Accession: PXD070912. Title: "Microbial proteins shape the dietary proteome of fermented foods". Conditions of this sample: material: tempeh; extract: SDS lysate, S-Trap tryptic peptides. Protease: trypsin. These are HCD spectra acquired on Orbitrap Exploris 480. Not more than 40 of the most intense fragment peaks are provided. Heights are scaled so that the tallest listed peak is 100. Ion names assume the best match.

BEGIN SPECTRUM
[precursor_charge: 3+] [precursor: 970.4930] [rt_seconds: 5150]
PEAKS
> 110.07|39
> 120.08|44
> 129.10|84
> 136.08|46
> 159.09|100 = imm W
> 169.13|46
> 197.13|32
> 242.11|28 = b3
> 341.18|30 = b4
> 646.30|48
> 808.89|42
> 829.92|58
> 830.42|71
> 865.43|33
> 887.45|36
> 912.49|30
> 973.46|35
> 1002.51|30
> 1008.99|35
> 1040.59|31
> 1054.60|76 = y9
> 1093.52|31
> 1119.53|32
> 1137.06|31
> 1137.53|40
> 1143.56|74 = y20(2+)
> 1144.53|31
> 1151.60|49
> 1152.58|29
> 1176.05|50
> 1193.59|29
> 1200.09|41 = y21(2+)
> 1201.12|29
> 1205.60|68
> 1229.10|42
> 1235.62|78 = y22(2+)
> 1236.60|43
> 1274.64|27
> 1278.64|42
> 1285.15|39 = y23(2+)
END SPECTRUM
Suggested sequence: GSPVVAITDDGETWQAEVPEIQGNKLR - uncertain, 60%
Precursor neutral mass: 2908.457 Da